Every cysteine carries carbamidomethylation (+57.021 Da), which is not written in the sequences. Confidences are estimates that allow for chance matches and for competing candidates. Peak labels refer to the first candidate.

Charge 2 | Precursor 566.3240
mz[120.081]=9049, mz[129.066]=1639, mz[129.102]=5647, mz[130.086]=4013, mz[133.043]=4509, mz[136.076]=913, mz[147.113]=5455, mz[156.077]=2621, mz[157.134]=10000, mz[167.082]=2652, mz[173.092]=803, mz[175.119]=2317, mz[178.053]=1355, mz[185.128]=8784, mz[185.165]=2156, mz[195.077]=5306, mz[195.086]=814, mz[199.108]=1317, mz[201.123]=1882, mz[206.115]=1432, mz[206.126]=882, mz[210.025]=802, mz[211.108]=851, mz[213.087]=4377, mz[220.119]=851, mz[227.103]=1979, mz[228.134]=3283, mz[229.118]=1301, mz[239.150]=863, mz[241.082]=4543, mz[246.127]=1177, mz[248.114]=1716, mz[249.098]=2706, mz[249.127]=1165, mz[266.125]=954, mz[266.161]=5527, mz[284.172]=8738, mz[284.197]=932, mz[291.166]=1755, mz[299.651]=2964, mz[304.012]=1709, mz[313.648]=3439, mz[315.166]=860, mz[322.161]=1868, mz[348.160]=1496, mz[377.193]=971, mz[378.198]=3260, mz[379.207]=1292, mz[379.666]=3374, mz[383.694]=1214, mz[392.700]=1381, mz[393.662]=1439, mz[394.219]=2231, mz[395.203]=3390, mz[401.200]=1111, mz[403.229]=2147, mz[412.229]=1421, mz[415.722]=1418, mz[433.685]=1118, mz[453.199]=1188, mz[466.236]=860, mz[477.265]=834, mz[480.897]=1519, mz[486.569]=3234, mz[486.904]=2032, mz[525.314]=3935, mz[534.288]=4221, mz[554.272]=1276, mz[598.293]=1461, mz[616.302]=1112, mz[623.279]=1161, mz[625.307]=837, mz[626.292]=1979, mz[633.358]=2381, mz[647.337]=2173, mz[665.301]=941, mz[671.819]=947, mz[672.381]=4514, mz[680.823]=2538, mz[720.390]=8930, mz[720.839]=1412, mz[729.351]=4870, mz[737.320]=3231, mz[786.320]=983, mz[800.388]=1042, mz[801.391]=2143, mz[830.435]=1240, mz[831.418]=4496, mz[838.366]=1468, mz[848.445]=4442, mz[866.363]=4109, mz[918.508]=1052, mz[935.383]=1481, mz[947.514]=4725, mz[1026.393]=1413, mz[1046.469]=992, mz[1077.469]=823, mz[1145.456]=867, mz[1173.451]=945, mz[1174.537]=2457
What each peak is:
- y1 +K, 147.113
- y3 +SG, 291.166
- y4 +S, 378.198
- y5 +V, 477.265
- y6 +G, 534.288
- y7 +V, 633.358
- y8 +S, 720.390
- y9 +Q, 848.445
- y10 +V, 947.514
- b2 +AI, 185.128
- b3 +V, 284.197
- y1-H2O, 129.102
- y1-NH3, 130.086
- y9-H2O, 830.435
- y9-NH3, 831.418
- y9-H2O++, 415.722
- a2, 157.134
- internal-VQS, 315.166
Sequence: AIVQSVGVSSGK
Estimated probability: 0.99
Formula: C48H86N14O17; Error: +3.5 ppm; Bond coverage: 9 of 11; Protein: Apoptosis-inducing factor 1, mitochondrial (AIFM1, O95831); Location: 367-378; Protein's organism: Homo sapiens; Measured neutral mass: 1130.633 Da; Termini: one end was not made by the enzyme; Order not fixed by the main ion series: A1-I2, S10-G11

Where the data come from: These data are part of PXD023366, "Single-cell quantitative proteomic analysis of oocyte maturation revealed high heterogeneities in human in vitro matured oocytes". The sample material stems from Homo sapiens. The sample: material: oocyte (single cell); time: metaphase II; treatment: in vitro maturation. enzyme=trypsin. The instrument in this experiment was Q Exactive HF; ions were fragmented by HCD.